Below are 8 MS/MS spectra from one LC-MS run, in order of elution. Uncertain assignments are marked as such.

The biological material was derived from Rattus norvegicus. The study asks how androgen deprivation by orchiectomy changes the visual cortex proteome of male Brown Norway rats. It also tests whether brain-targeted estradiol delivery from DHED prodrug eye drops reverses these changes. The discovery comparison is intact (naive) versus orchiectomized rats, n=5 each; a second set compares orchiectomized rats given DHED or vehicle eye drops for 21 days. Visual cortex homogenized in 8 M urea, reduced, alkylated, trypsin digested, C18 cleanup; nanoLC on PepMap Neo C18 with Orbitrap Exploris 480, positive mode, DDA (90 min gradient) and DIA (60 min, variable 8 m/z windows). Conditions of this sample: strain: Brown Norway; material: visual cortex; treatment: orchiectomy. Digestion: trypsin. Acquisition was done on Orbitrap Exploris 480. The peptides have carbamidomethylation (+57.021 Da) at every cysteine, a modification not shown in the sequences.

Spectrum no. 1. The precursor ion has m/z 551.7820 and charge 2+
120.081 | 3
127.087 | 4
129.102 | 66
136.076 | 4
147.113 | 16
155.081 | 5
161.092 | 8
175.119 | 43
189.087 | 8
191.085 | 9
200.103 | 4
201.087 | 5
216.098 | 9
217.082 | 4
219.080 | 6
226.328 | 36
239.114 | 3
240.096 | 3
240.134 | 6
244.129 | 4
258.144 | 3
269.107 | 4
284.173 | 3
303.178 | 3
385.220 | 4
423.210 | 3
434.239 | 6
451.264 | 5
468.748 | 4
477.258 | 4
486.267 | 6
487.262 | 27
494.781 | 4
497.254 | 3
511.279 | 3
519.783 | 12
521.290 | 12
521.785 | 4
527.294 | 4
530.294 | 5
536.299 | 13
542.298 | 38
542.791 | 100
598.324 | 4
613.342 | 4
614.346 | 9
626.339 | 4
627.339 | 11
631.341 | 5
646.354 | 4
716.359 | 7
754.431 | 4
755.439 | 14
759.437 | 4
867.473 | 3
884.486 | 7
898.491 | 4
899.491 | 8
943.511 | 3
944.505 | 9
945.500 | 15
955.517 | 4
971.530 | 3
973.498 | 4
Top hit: M[Oxidation]AEEKLTHK - 90%
What each peak is:
120.081 | 3 [n/a]
127.087 | 4 [n/a]
129.102 | 66 [y1-H2O+]
136.076 | 4 [n/a]
147.113 | 16 [y1+]
155.081 | 5 [b2-CH4SO+]
161.092 | 8 [n/a]
175.119 | 43 [n/a]
189.087 | 8 [n/a]
191.085 | 9 [a2+]
200.103 | 4 [n/a]
201.087 | 5 [n/a]
216.098 | 9 [n/a]
217.082 | 4 [n/a]
219.080 | 6 [b2+]
226.328 | 36 [n/a]
239.114 | 3 [n/a]
240.096 | 3 [n/a]
240.134 | 6 [n/a]
244.129 | 4 [n/a]
258.144 | 3 [n/a]
269.107 | 4 [n/a]
284.173 | 3 [y2+]
303.178 | 3 [n/a]
385.220 | 4 [y3+]
423.210 | 3 [n/a]
434.239 | 6 [n/a]
451.264 | 5 [n/a]
468.748 | 4 [n/a]
477.258 | 4 [n/a]
486.267 | 6 [n/a]
487.262 | 27 [n/a]
494.781 | 4 [n/a]
497.254 | 3 [n/a]
511.279 | 3 [n/a]
519.783 | 12 [parent-CH4SO++]
521.290 | 12 [n/a]
521.785 | 4 [n/a]
527.294 | 4 [n/a]
530.294 | 5 [n/a]
536.299 | 13 [n/a]
542.298 | 38 [n/a]
542.791 | 100 [n/a]
598.324 | 4 [n/a]
613.342 | 4 [n/a]
614.346 | 9 [n/a]
626.339 | 4 [n/a]
627.339 | 11 [n/a]
631.341 | 5 [n/a]
646.354 | 4 [n/a]
716.359 | 7 [n/a]
754.431 | 4 [n/a]
755.439 | 14 [y6+]
759.437 | 4 [n/a]
867.473 | 3 [n/a]
884.486 | 7 [y7+]
898.491 | 4 [n/a]
899.491 | 8 [n/a]
943.511 | 3 [n/a]
944.505 | 9 [n/a]
945.500 | 15 [n/a]
955.517 | 4 [y8+]
971.530 | 3 [n/a]
973.498 | 4 [n/a]

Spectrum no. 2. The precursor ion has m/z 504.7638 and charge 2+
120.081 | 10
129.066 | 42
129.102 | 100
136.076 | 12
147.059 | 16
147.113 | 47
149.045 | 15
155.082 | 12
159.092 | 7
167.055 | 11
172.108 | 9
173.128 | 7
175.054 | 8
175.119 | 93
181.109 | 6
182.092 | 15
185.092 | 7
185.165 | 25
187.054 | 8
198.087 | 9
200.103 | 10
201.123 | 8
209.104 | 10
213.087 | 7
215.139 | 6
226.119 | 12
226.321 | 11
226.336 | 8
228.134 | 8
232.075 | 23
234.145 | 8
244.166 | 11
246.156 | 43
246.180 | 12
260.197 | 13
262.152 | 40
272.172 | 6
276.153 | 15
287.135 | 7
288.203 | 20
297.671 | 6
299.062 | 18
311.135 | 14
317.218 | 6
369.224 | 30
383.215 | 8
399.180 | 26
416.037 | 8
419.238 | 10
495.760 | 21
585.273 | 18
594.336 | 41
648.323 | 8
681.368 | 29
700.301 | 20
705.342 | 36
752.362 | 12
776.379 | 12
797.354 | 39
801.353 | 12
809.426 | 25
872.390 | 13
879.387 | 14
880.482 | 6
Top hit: QAQSPQPPR - 99%
What each peak is:
120.081 | 10 [n/a]
129.066 | 42 [n/a]
129.102 | 100 [n/a]
136.076 | 12 [n/a]
147.059 | 16 [n/a]
147.113 | 47 [n/a]
149.045 | 15 [n/a]
155.082 | 12 [n/a]
159.092 | 7 [n/a]
167.055 | 11 [n/a]
172.108 | 9 [a2+]
173.128 | 7 [n/a]
175.054 | 8 [n/a]
175.119 | 93 [y1+]
181.109 | 6 [n/a]
182.092 | 15 [b2-H2O+]
185.092 | 7 [n/a]
185.165 | 25 [n/a]
187.054 | 8 [n/a]
198.087 | 9 [n/a]
200.103 | 10 [b2+]
201.123 | 8 [n/a]
209.104 | 10 [n/a]
213.087 | 7 [n/a]
215.139 | 6 [n/a]
226.119 | 12 [n/a]
226.321 | 11 [n/a]
226.336 | 8 [n/a]
228.134 | 8 [n/a]
232.075 | 23 [n/a]
234.145 | 8 [n/a]
244.166 | 11 [n/a]
246.156 | 43 [n/a]
246.180 | 12 [n/a]
260.197 | 13 [n/a]
262.152 | 40 [n/a]
272.172 | 6 [y2+]
276.153 | 15 [n/a]
287.135 | 7 [internal AQS]
288.203 | 20 [n/a]
297.671 | 6 [y5++]
299.062 | 18 [n/a]
311.135 | 14 [b3-NH3+]
317.218 | 6 [n/a]
369.224 | 30 [y3+]
383.215 | 8 [n/a]
399.180 | 26 [n/a]
416.037 | 8 [n/a]
419.238 | 10 [n/a]
495.760 | 21 [parent-H2O++]
585.273 | 18 [n/a]
594.336 | 41 [y5+]
648.323 | 8 [n/a]
681.368 | 29 [y6+]
700.301 | 20 [n/a]
705.342 | 36 [n/a]
752.362 | 12 [n/a]
776.379 | 12 [n/a]
797.354 | 39 [n/a]
801.353 | 12 [n/a]
809.426 | 25 [y7+]
872.390 | 13 [n/a]
879.387 | 14 [n/a]
880.482 | 6 [n/a]

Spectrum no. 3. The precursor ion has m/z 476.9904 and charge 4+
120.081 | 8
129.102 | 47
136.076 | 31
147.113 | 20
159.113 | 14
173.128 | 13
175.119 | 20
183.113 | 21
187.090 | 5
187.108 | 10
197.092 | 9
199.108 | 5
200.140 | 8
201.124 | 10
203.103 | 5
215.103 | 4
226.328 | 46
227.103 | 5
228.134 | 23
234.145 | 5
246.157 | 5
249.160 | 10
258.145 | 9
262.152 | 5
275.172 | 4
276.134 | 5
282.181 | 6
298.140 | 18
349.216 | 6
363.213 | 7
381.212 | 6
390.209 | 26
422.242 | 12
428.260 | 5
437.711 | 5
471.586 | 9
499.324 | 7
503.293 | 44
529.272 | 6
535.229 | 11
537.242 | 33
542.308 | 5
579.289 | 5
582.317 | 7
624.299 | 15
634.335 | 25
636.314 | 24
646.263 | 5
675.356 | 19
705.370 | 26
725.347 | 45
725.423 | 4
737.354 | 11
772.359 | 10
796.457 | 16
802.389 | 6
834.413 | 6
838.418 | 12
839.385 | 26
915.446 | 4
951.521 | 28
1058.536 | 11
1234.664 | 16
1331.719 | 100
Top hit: NKEPNPGHLAIAQCEAR - 90%
What each peak is:
120.081 | 8 [n/a]
129.102 | 47 [n/a]
136.076 | 31 [n/a]
147.113 | 20 [n/a]
159.113 | 14 [n/a]
173.128 | 13 [n/a]
175.119 | 20 [y1+]
183.113 | 21 [n/a]
187.090 | 5 [n/a]
187.108 | 10 [n/a]
197.092 | 9 [n/a]
199.108 | 5 [n/a]
200.140 | 8 [n/a]
201.124 | 10 [n/a]
203.103 | 5 [n/a]
215.103 | 4 [n/a]
226.328 | 46 [n/a]
227.103 | 5 [n/a]
228.134 | 23 [n/a]
234.145 | 5 [n/a]
246.157 | 5 [y2+]
249.160 | 10 [n/a]
258.145 | 9 [n/a]
262.152 | 5 [n/a]
275.172 | 4 [n/a]
276.134 | 5 [n/a]
282.181 | 6 [n/a]
298.140 | 18 [n/a]
349.216 | 6 [n/a]
363.213 | 7 [n/a]
381.212 | 6 [n/a]
390.209 | 26 [n/a]
422.242 | 12 [n/a]
428.260 | 5 [n/a]
437.711 | 5 [b8++]
471.586 | 9 [n/a]
499.324 | 7 [n/a]
503.293 | 44 [n/a]
529.272 | 6 [n/a]
535.229 | 11 [y4+]
537.242 | 33 [n/a]
542.308 | 5 [n/a]
579.289 | 5 [n/a]
582.317 | 7 [n/a]
624.299 | 15 [n/a]
634.335 | 25 [n/a]
636.314 | 24 [n/a]
646.263 | 5 [y5-NH3+]
675.356 | 19 [n/a]
705.370 | 26 [n/a]
725.347 | 45 [n/a]
725.423 | 4 [n/a]
737.354 | 11 [b7+]
772.359 | 10 [n/a]
796.457 | 16 [n/a]
802.389 | 6 [n/a]
834.413 | 6 [n/a]
838.418 | 12 [n/a]
839.385 | 26 [n/a]
915.446 | 4 [n/a]
951.521 | 28 [n/a]
1058.536 | 11 [b10+]
1234.664 | 16 [n/a]
1331.719 | 100 [n/a]
Probable second peptide in the scan: KKIEPEAMLQSR [z=3] - y2+ 262.152, y3+ 390.209, b4+ 499.324, y4+ 503.293, y5+ 634.335, y6+ 705.370, b6+ 725.423, b7+ 796.457, y7+ 834.413

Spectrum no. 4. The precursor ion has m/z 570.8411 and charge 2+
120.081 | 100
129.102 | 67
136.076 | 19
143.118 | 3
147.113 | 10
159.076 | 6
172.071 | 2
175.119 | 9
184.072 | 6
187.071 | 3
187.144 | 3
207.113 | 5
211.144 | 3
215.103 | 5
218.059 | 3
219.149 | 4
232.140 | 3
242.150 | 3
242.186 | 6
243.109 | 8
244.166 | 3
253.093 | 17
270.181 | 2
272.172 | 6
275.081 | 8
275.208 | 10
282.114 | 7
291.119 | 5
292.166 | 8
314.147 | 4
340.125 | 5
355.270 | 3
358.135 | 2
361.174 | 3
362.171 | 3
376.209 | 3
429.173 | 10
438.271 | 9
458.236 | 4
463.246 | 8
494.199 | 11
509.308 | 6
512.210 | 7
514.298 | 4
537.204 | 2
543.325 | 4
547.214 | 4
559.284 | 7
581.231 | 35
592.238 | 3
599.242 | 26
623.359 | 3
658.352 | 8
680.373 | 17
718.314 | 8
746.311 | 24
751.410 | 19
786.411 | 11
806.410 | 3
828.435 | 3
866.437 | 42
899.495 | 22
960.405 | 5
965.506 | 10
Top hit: LKLQVTPEGR - 90%
What each peak is:
120.081 | 100 [n/a]
129.102 | 67 [n/a]
136.076 | 19 [n/a]
143.118 | 3 [n/a]
147.113 | 10 [n/a]
159.076 | 6 [n/a]
172.071 | 2 [n/a]
175.119 | 9 [y1+]
184.072 | 6 [n/a]
187.071 | 3 [n/a]
187.144 | 3 [n/a]
207.113 | 5 [n/a]
211.144 | 3 [n/a]
215.103 | 5 [n/a]
218.059 | 3 [n/a]
219.149 | 4 [n/a]
232.140 | 3 [y2+]
242.150 | 3 [n/a]
242.186 | 6 [b2+]
243.109 | 8 [n/a]
244.166 | 3 [n/a]
253.093 | 17 [n/a]
270.181 | 2 [n/a]
272.172 | 6 [n/a]
275.081 | 8 [n/a]
275.208 | 10 [n/a]
282.114 | 7 [n/a]
291.119 | 5 [n/a]
292.166 | 8 [n/a]
314.147 | 4 [n/a]
340.125 | 5 [n/a]
355.270 | 3 [b3+]
358.135 | 2 [n/a]
361.174 | 3 [n/a]
362.171 | 3 [n/a]
376.209 | 3 [n/a]
429.173 | 10 [n/a]
438.271 | 9 [n/a]
458.236 | 4 [y4+]
463.246 | 8 [n/a]
494.199 | 11 [n/a]
509.308 | 6 [n/a]
512.210 | 7 [n/a]
514.298 | 4 [y9++]
537.204 | 2 [n/a]
543.325 | 4 [n/a]
547.214 | 4 [n/a]
559.284 | 7 [y5+]
581.231 | 35 [n/a]
592.238 | 3 [n/a]
599.242 | 26 [n/a]
623.359 | 3 [n/a]
658.352 | 8 [y6+]
680.373 | 17 [n/a]
718.314 | 8 [n/a]
746.311 | 24 [n/a]
751.410 | 19 [n/a]
786.411 | 11 [y7+]
806.410 | 3 [n/a]
828.435 | 3 [n/a]
866.437 | 42 [n/a]
899.495 | 22 [y8+]
960.405 | 5 [n/a]
965.506 | 10 [n/a]

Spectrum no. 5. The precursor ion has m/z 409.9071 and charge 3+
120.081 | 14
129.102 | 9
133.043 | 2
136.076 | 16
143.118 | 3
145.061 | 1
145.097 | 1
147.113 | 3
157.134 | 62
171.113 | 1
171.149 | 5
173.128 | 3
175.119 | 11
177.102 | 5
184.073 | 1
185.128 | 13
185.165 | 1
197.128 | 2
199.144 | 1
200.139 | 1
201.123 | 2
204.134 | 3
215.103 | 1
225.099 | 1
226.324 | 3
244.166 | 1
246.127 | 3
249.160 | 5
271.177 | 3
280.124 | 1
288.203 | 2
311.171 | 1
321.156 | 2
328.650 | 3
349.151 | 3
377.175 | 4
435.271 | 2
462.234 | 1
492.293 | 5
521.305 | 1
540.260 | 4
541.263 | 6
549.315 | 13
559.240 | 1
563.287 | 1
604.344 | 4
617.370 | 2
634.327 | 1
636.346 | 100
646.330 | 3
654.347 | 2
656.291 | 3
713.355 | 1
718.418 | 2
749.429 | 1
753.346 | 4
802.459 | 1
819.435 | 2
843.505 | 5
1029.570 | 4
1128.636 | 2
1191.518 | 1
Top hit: VVADIREQLGK - 90%
What each peak is:
120.081 | 14 [n/a]
129.102 | 9 [y1-H2O+]
133.043 | 2 [n/a]
136.076 | 16 [n/a]
143.118 | 3 [n/a]
145.061 | 1 [n/a]
145.097 | 1 [n/a]
147.113 | 3 [y1+]
157.134 | 62 [n/a]
171.113 | 1 [n/a]
171.149 | 5 [a2+]
173.128 | 3 [n/a]
175.119 | 11 [n/a]
177.102 | 5 [n/a]
184.073 | 1 [n/a]
185.128 | 13 [n/a]
185.165 | 1 [n/a]
197.128 | 2 [n/a]
199.144 | 1 [b2+]
200.139 | 1 [n/a]
201.123 | 2 [n/a]
204.134 | 3 [y2+]
215.103 | 1 [n/a]
225.099 | 1 [n/a]
226.324 | 3 [n/a]
244.166 | 1 [n/a]
246.127 | 3 [n/a]
249.160 | 5 [n/a]
271.177 | 3 [n/a]
280.124 | 1 [n/a]
288.203 | 2 [n/a]
311.171 | 1 [n/a]
321.156 | 2 [n/a]
328.650 | 3 [n/a]
349.151 | 3 [n/a]
377.175 | 4 [n/a]
435.271 | 2 [n/a]
462.234 | 1 [n/a]
492.293 | 5 [n/a]
521.305 | 1 [n/a]
540.260 | 4 [n/a]
541.263 | 6 [n/a]
549.315 | 13 [n/a]
559.240 | 1 [n/a]
563.287 | 1 [n/a]
604.344 | 4 [n/a]
617.370 | 2 [n/a]
634.327 | 1 [n/a]
636.346 | 100 [n/a]
646.330 | 3 [n/a]
654.347 | 2 [n/a]
656.291 | 3 [n/a]
713.355 | 1 [n/a]
718.418 | 2 [n/a]
749.429 | 1 [n/a]
753.346 | 4 [n/a]
802.459 | 1 [n/a]
819.435 | 2 [n/a]
843.505 | 5 [y7+]
1029.570 | 4 [y9+]
1128.636 | 2 [y10+]
1191.518 | 1 [n/a]

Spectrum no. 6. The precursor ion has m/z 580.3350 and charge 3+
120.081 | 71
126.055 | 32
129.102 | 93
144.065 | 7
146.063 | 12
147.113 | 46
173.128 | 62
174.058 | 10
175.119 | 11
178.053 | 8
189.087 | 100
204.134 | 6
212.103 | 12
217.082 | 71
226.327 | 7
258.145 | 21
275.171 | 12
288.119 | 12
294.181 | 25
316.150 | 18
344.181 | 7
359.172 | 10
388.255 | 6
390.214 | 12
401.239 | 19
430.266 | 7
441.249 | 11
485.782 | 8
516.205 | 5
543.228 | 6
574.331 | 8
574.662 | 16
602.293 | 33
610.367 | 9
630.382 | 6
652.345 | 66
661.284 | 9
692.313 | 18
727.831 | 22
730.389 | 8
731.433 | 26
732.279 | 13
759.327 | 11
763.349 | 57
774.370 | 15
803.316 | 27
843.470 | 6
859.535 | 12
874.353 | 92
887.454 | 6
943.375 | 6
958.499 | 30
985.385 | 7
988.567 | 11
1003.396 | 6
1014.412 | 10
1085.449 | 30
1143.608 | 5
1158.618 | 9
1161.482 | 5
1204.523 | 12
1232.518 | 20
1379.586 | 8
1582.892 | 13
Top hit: RPAVVSPLSLSTEARR - 60%; other - 40%
What each peak is:
120.081 | 71 [n/a]
126.055 | 32 [n/a]
129.102 | 93 [n/a]
144.065 | 7 [n/a]
146.063 | 12 [n/a]
147.113 | 46 [n/a]
173.128 | 62 [n/a]
174.058 | 10 [n/a]
175.119 | 11 [y1+]
178.053 | 8 [n/a]
189.087 | 100 [n/a]
204.134 | 6 [n/a]
212.103 | 12 [n/a]
217.082 | 71 [n/a]
226.327 | 7 [n/a]
258.145 | 21 [n/a]
275.171 | 12 [n/a]
288.119 | 12 [n/a]
294.181 | 25 [n/a]
316.150 | 18 [n/a]
344.181 | 7 [n/a]
359.172 | 10 [n/a]
388.255 | 6 [n/a]
390.214 | 12 [n/a]
401.239 | 19 [n/a]
430.266 | 7 [n/a]
441.249 | 11 [n/a]
485.782 | 8 [n/a]
516.205 | 5 [n/a]
543.228 | 6 [n/a]
574.331 | 8 [parent-H2O+++]
574.662 | 16 [parent-NH3+++]
602.293 | 33 [n/a]
610.367 | 9 [b6+]
630.382 | 6 [n/a]
652.345 | 66 [n/a]
661.284 | 9 [n/a]
692.313 | 18 [n/a]
727.831 | 22 [n/a]
730.389 | 8 [n/a]
731.433 | 26 [n/a]
732.279 | 13 [n/a]
759.327 | 11 [n/a]
763.349 | 57 [n/a]
774.370 | 15 [n/a]
803.316 | 27 [n/a]
843.470 | 6 [n/a]
859.535 | 12 [n/a]
874.353 | 92 [n/a]
887.454 | 6 [n/a]
943.375 | 6 [n/a]
958.499 | 30 [n/a]
985.385 | 7 [n/a]
988.567 | 11 [n/a]
1003.396 | 6 [n/a]
1014.412 | 10 [n/a]
1085.449 | 30 [n/a]
1143.608 | 5 [n/a]
1158.618 | 9 [n/a]
1161.482 | 5 [n/a]
1204.523 | 12 [n/a]
1232.518 | 20 [n/a]
1379.586 | 8 [n/a]
1582.892 | 13 [y15+]
Probable second peptide in the scan: TVDLKPDWGK [z=2] - y1+ 147.113, y2+ 204.134, b3+ 316.150, y3+ 390.214, y5+ 602.293, y6+ 730.389, y7+ 843.470, y8+ 958.499

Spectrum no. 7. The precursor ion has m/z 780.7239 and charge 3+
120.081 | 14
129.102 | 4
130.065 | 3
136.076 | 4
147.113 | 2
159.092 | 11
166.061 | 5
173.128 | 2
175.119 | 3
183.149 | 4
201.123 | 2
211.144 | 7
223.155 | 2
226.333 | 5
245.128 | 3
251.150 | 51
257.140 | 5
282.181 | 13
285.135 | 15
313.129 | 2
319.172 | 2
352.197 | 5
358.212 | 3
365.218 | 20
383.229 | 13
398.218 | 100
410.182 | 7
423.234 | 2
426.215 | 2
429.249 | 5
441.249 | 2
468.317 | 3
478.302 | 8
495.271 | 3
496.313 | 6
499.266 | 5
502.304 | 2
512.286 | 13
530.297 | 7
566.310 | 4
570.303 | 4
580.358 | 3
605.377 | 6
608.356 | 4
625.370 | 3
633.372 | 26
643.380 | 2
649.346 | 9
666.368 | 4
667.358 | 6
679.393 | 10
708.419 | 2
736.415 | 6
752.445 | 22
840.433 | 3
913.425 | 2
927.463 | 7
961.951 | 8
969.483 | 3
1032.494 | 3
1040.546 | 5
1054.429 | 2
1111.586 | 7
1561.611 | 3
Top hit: LSWGTENLDNVALSSSPIHSGR - 90%
What each peak is:
120.081 | 14 [n/a]
129.102 | 4 [n/a]
130.065 | 3 [n/a]
136.076 | 4 [n/a]
147.113 | 2 [n/a]
159.092 | 11 [imm W]
166.061 | 5 [n/a]
173.128 | 2 [a2+]
175.119 | 3 [y1+]
183.149 | 4 [n/a]
201.123 | 2 [b2+]
211.144 | 7 [n/a]
223.155 | 2 [n/a]
226.333 | 5 [n/a]
245.128 | 3 [n/a]
251.150 | 51 [n/a]
257.140 | 5 [n/a]
282.181 | 13 [n/a]
285.135 | 15 [n/a]
313.129 | 2 [n/a]
319.172 | 2 [y3+]
352.197 | 5 [n/a]
358.212 | 3 [n/a]
365.218 | 20 [n/a]
383.229 | 13 [n/a]
398.218 | 100 [n/a]
410.182 | 7 [n/a]
423.234 | 2 [n/a]
426.215 | 2 [b4-H2O+]
429.249 | 5 [n/a]
441.249 | 2 [n/a]
468.317 | 3 [n/a]
478.302 | 8 [n/a]
495.271 | 3 [n/a]
496.313 | 6 [n/a]
499.266 | 5 [n/a]
502.304 | 2 [n/a]
512.286 | 13 [n/a]
530.297 | 7 [n/a]
566.310 | 4 [n/a]
570.303 | 4 [n/a]
580.358 | 3 [n/a]
605.377 | 6 [n/a]
608.356 | 4 [n/a]
625.370 | 3 [n/a]
633.372 | 26 [n/a]
643.380 | 2 [n/a]
649.346 | 9 [y6-NH3+]
666.368 | 4 [y6+]
667.358 | 6 [n/a]
679.393 | 10 [n/a]
708.419 | 2 [n/a]
736.415 | 6 [n/a]
752.445 | 22 [n/a]
840.433 | 3 [y8+]
913.425 | 2 [n/a]
927.463 | 7 [y9+]
961.951 | 8 [n/a]
969.483 | 3 [n/a]
1032.494 | 3 [n/a]
1040.546 | 5 [y10+]
1054.429 | 2 [n/a]
1111.586 | 7 [y11+]
1561.611 | 3 [n/a]

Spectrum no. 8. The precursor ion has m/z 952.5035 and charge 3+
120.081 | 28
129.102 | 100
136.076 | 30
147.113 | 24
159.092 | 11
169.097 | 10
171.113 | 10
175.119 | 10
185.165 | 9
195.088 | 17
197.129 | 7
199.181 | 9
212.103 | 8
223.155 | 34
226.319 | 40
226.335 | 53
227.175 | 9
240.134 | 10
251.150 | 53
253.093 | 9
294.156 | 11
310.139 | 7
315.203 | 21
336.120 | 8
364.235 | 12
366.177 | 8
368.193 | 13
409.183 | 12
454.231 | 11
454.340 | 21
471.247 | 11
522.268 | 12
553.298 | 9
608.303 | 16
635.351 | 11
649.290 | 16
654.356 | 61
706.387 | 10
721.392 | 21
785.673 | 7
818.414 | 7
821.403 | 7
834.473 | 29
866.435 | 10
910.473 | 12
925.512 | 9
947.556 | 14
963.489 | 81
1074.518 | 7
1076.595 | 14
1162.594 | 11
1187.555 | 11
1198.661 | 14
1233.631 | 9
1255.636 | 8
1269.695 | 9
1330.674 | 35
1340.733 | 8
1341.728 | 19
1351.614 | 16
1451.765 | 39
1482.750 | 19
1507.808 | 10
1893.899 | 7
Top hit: HLIEDLIIESSKFPAAQPPDPNQPAK - 99%
What each peak is:
120.081 | 28 [imm F]
129.102 | 100 [y1-H2O+]
136.076 | 30 [n/a]
147.113 | 24 [y1+]
159.092 | 11 [n/a]
169.097 | 10 [internal PA]
171.113 | 10 [n/a]
175.119 | 10 [n/a]
185.165 | 9 [n/a]
195.088 | 17 [n/a]
197.129 | 7 [n/a]
199.181 | 9 [internal LI-CO]
212.103 | 8 [internal PN]
223.155 | 34 [a2+]
226.319 | 40 [n/a]
226.335 | 53 [n/a]
227.175 | 9 [internal LI]
240.134 | 10 [internal PAA]
251.150 | 53 [b2+]
253.093 | 9 [n/a]
294.156 | 11 [n/a]
310.139 | 7 [internal PPD]
315.203 | 21 [y3+]
336.120 | 8 [n/a]
364.235 | 12 [b3+]
366.177 | 8 [n/a]
368.193 | 13 [internal PAAQ]
409.183 | 12 [n/a]
454.231 | 11 [n/a]
454.340 | 21 [n/a]
471.247 | 11 [internal LIED]
522.268 | 12 [n/a]
553.298 | 9 [n/a]
608.303 | 16 [b5+]
635.351 | 11 [n/a]
649.290 | 16 [internal PPDPNQ]
654.356 | 61 [y6+]
706.387 | 10 [n/a]
721.392 | 21 [b6+]
785.673 | 7 [n/a]
818.414 | 7 [n/a]
821.403 | 7 [n/a]
834.473 | 29 [b7+]
866.435 | 10 [y8+]
910.473 | 12 [n/a]
925.512 | 9 [n/a]
947.556 | 14 [b8+]
963.489 | 81 [y9+]
1074.518 | 7 [y10-NH3+]
1076.595 | 14 [b9+]
1162.594 | 11 [y11+]
1187.555 | 11 [n/a]
1198.661 | 14 [n/a]
1233.631 | 9 [y12+]
1255.636 | 8 [n/a]
1269.695 | 9 [n/a]
1330.674 | 35 [y13+]
1340.733 | 8 [n/a]
1341.728 | 19 [n/a]
1351.614 | 16 [n/a]
1451.765 | 39 [n/a]
1482.750 | 19 [n/a]
1507.808 | 10 [b13-H2O+]
1893.899 | 7 [n/a]
Probable second peptide in the scan: GHVDILAPTVQELAALEK [z=2] - b2+ 195.088, b3+ 294.156, b4+ 409.183, b5+ 522.268, b6+ 635.351, b7+ 706.387, y11+ 1198.661